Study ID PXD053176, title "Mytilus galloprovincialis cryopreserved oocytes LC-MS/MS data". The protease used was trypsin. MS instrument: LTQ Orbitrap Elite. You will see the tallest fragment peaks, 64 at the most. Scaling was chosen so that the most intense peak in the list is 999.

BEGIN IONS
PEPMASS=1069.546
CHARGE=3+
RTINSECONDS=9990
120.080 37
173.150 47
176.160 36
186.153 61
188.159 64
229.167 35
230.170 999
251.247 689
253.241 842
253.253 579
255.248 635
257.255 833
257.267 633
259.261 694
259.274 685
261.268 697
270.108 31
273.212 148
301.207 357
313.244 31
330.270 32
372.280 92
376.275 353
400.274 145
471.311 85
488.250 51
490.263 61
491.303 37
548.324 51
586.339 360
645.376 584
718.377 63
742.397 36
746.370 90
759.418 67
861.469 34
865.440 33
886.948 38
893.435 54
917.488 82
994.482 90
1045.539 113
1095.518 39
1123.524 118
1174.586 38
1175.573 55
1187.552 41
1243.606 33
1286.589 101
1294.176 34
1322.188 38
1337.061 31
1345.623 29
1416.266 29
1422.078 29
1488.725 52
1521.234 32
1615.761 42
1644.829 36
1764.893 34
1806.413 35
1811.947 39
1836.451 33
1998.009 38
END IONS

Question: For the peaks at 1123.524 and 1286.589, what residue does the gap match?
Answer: The match is tyrosine (Y): gap 163.065, residue mass 163.063.

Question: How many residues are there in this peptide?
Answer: Peptide length = 23 residues.

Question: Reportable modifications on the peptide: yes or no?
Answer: Yes, the peptide is modified: a TMT 6/10/11-plex tag on the N-terminus, carbamidomethylation on C5, a TMT 6/10/11-plex tag on K10 and a TMT 6/10/11-plex tag on K23.

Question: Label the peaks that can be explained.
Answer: 376.28 -> y1+ +K(tmt), 491.30 -> y2+ +D, 548.32 -> y3+ +G, 645.38 -> y4+ +P, 759.42 -> y5+ +N, 917.49 -> y7+ +GT, 1045.54 -> y9+ +GA, 1174.59 -> y10+ +E, 301.21 -> b1+ +(tmt)-A, 400.27 -> b2+ +V, 471.31 -> b3+ +A, 586.34 -> b4+ +D, 746.37 -> b5+ +C(cam), 893.44 -> b6+ +F, 994.48 -> b7+ +T, 1123.52 -> b8+ +E, 1286.59 -> b9+ +Y, 886.95 -> b11++ +K(tmt)E, 742.40 -> y5-NH3+, 273.21 -> a1+, 372.28 -> a2+, 718.38 -> a5+, 865.44 -> a6+, 270.11 -> internal-PGD, 120.08 -> imm F, 230.17 -> tag ion

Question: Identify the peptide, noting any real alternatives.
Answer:
* (tmt)-AVADC(cam)FTEYK(tmt)ELFEGAGTNPGDK(tmt) (prob. 99%)

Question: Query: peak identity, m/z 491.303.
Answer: m/z 491.303 is assigned as y2+, that is, the last 2 residues (DK), charge 1+.